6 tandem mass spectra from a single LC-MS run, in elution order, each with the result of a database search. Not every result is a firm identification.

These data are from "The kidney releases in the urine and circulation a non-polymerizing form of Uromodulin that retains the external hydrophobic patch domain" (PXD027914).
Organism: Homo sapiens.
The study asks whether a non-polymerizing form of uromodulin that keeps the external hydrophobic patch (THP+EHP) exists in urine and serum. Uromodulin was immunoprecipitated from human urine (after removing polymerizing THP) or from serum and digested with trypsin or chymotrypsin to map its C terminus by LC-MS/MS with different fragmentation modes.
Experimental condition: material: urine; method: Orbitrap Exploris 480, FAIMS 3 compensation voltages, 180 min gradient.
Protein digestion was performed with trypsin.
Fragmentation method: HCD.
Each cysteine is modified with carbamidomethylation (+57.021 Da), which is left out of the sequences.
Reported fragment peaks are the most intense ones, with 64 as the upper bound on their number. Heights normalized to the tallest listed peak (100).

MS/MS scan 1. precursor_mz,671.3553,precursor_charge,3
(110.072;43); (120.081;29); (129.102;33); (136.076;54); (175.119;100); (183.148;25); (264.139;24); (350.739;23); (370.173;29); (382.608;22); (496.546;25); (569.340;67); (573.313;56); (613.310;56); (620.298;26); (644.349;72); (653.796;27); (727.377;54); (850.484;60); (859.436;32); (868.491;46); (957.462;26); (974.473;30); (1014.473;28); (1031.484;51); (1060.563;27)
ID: LRVEAPTTLGDNTAANNVR
Assignment confidence: fairly high, 90%
Molecular formula: C83H142N28O30; Calculated mass: 2011.0447 Da; Intensity explained: 56%; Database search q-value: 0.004; Observed mass: 2011.044 Da; Peptide ends: one end was not made by the enzyme
Ion assignments:
175.119: y1
573.313: y5
644.349: y6
859.436: y8
974.473: y9
1031.484: y10
569.340: b5
868.491: b8
727.377: y7-H2O
1014.473: y10-NH3
850.484: b8-H2O

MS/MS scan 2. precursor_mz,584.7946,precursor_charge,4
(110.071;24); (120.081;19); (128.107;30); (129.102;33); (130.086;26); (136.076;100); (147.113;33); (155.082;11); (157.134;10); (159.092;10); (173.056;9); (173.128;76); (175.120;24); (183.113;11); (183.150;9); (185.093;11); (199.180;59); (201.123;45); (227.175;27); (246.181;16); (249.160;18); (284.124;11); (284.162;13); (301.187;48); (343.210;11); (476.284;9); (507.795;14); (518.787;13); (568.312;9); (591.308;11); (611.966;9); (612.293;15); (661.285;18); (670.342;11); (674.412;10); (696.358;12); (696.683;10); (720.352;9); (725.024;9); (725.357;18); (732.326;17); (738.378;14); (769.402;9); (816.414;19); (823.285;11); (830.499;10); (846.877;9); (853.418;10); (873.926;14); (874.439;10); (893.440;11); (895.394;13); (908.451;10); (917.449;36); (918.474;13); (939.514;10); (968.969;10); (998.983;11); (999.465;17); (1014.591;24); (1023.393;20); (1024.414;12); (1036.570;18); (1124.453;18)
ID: no peptide assigned
Observed mass: 2335.149 Da

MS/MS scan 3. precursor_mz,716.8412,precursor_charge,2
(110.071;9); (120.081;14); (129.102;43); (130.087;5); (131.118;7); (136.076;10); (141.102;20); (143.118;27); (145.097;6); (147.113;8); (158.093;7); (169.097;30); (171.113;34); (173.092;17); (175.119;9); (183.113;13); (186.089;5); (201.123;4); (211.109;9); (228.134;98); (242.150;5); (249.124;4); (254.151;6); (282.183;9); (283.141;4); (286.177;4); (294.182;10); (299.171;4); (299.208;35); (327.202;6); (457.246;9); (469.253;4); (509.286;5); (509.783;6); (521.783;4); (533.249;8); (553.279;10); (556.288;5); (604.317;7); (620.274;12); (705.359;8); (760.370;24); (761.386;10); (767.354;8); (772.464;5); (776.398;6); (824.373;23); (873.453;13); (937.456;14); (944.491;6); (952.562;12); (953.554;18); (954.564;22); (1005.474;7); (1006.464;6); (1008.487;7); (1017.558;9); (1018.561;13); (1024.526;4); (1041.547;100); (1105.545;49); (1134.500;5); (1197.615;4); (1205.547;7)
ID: LNAENN(deam)ATFYFK
Assignment confidence: low, 50%
Alternatives: LNAEN(deam)NATFYFK - low, 45%
Localization is not certain.
Observed mass: 1431.668 Da
Ion assignments for the leading candidate:
147.113: y1
294.182: y2
457.246: y3
604.317: y4
705.359: y5
776.398: y6
1005.474: y8
1134.500: y9
1205.547: y10
228.134: b2
299.171: b3
129.102: y1-H2O
130.087: y1-NH3
211.109: b2-NH3
120.081: immonium F
136.076: immonium Y

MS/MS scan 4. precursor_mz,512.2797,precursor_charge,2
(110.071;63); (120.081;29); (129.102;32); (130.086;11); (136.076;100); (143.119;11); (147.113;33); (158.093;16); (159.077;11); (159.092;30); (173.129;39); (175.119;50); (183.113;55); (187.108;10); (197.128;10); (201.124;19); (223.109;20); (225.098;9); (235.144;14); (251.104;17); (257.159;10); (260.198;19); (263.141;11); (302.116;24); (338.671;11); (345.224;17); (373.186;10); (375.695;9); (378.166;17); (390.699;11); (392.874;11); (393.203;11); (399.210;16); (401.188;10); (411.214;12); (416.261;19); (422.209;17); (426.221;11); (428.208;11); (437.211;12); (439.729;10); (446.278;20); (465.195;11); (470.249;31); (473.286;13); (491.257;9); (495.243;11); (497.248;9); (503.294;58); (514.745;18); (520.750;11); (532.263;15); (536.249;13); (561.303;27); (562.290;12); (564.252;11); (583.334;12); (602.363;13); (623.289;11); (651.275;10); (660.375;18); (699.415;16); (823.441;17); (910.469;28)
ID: LSYVDWIK
Assignment confidence: high, 99%
Molecular formula: C50H74N10O13; Calculated mass: 1022.5437 Da; Intensity explained: 38%; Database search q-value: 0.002; Observed mass: 1022.545 Da; Peptide ends: one end was not made by the enzyme
Ion assignments:
147.113: y1
260.198: y2
446.278: y3
561.303: y4
660.375: y5
823.441: y6
910.469: y7
201.124: b2
129.102: y1-H2O
130.086: y1-NH3
183.113: b2-H2O
173.129: a2
378.166: int(YVD)
465.195: int(SYVD)
136.076: immonium Y
159.092: immonium W

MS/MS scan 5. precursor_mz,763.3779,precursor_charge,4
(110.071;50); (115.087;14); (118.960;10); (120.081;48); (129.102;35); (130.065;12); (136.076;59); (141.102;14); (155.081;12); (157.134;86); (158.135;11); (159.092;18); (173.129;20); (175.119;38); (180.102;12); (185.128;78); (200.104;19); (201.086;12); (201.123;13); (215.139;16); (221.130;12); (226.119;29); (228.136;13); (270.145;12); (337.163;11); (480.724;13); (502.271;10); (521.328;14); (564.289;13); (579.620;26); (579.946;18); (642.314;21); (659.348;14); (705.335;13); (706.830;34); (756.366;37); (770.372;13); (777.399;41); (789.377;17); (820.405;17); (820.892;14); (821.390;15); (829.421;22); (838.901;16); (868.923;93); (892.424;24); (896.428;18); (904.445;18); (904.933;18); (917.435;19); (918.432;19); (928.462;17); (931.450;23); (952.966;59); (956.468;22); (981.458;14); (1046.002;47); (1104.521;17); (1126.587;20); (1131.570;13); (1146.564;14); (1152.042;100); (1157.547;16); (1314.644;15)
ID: ALVQAQHPDWPAPQVEAVAQDQFQGAAR and a sodium ion in place of a proton (+21.982 Da), position not fixed by the fragments
Assignment confidence: low, 40%
Alternatives: something else - low, 60%
Observed mass: 3049.482 Da
Ion assignments:
175.119: y1
502.271: y5
777.399: y7
892.424: y8
706.830: y13++
756.366: y14++
820.405: y15++
868.923: y16++
904.445: y17++
952.966: y18++
1046.002: y19++
1152.042: y21++
185.128: b2
1146.564: b10
1314.644: b12
157.134: a2
200.104: int(QA)
226.119: int(PQ)
228.136: int(VQ)
337.163: int(AQH)
110.071: immonium H
120.081: immonium F
159.092: immonium W
158.135: a2 isotope

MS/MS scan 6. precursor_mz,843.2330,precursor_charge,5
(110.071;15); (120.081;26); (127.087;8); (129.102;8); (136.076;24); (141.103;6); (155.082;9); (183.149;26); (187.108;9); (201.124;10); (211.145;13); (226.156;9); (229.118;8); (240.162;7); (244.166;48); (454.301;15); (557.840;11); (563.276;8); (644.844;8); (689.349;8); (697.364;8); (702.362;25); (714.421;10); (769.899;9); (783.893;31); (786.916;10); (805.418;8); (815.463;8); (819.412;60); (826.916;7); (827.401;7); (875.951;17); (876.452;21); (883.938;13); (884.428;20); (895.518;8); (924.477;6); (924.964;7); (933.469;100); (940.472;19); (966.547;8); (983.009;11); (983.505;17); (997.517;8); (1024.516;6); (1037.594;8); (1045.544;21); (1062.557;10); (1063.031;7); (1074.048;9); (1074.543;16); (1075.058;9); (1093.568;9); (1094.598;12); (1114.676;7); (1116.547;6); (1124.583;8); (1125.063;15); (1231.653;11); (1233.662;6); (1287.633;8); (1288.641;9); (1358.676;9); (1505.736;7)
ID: IWARPSAIAAGHGDYALN(deam)VTGPILNFFAGHYDTPYPLPK
Assignment confidence: fairly high, 90%
Molecular formula: C199H287N49O53; Calculated mass: 4211.1269 Da; Intensity explained: 82%; Observed mass: 4211.129 Da
Ion assignments:
244.166: y2
454.301: y4
714.421: y6
815.463: y7
1093.568: y9
1287.633: y11
1358.676: y12
1505.736: y13
826.916: y14++
883.938: y15++
940.472: y16++
1045.544: y18++
697.364: y18+++
1074.048: y19++
1124.583: y20++
895.518: b8
966.547: b9
1037.594: b10
1094.598: b11
1231.653: b12
644.844: b13++
702.362: b14++
783.893: b15++
819.412: b16++
875.951: b17++
933.469: b18++
983.009: b19++
689.349: b20+++
129.102: y1-H2O
226.156: y2-H2O
924.477: b18-H2O++
924.964: b18-NH3++
1024.516: b20-H2O++
127.087: int(GP-CO)
155.082: int(GP)
183.149: int(PI-CO)
201.124: int(VT)
211.145: int(PI)
229.118: int(LN(deam))
110.071: immonium H
120.081: immonium F
136.076: immonium Y
876.452: b17++ isotope
983.505: b19++ isotope
1074.543: y19++ isotope
1288.641: y11 isotope